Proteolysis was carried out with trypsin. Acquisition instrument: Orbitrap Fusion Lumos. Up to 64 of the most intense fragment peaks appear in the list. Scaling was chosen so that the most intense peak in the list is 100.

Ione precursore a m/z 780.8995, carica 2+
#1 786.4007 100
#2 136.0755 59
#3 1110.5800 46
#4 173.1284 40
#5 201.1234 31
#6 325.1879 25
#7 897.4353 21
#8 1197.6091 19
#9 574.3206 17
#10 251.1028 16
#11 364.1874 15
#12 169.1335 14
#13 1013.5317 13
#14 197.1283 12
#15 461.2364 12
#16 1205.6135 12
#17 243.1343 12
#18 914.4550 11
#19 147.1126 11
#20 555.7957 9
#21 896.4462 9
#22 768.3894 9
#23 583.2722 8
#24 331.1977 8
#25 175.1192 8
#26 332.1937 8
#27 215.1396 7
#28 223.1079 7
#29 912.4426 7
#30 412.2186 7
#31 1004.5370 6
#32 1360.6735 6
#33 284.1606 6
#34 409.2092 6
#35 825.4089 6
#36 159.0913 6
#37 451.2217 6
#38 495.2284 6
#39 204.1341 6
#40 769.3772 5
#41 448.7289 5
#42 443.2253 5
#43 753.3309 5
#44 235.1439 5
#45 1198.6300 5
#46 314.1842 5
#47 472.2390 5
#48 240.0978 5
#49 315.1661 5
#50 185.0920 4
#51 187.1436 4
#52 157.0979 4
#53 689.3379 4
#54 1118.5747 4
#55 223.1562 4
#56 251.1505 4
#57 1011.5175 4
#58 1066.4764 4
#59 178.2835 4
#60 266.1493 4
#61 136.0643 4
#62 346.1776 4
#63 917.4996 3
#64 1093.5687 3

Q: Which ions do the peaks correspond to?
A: Imm-Y = 136.0755, y1 = 147.1126, int. SP-CO = 157.0979, int. PV-CO = 169.1335, a2 = 173.1284, int. SP = 185.0920, int. PV = 197.1283, b2 = 201.1234, y2 = 204.1341, int. IQ[Deamidated]-CO = 215.1396, int. YS-CO = 223.1079, int. IQ[Deamidated] = 243.1343, int. YS = 251.1028, int. SPV-H2O = 266.1493, int. SPV = 284.1606, y3-H2O = 314.1842, y3-NH3 = 315.1661, int. PVQ = 325.1879, y3 = 332.1937, b3-H2O = 346.1776, b3 = 364.1874, int. SPVQ = 412.2186, y4-H2O = 443.2253, y8-H2O++ = 448.7289, b4 = 451.2217, y4 = 461.2364, y10++ = 555.7957, y5 = 574.3206, int. PDIQ[Deamidated]Q = 583.2722, y6 = 689.3379, y7-H2O = 768.3894, y7-NH3 = 769.3772, y7 = 786.4007, y8-H2O = 896.4462, y8-NH3 = 897.4353, y8 = 914.4550, y9 = 1013.5317, y10-NH3 = 1093.5687, y10 = 1110.5800, y11 = 1197.6091, y12 = 1360.6735

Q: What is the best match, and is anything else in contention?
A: SLYSPVQPDIQ[Deamidated]QGK
Confidence: 99%
Other candidates: nothing close

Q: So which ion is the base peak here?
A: The peak at m/z 786.4007 comes from y7, that is, the last 7 residues (PDIQQGK), charge 1+.

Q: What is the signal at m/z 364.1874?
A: m/z 364.1874, ion b3, the first 3 residues (SLY), charge 1+.

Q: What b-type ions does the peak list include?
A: b2, b3 and b4.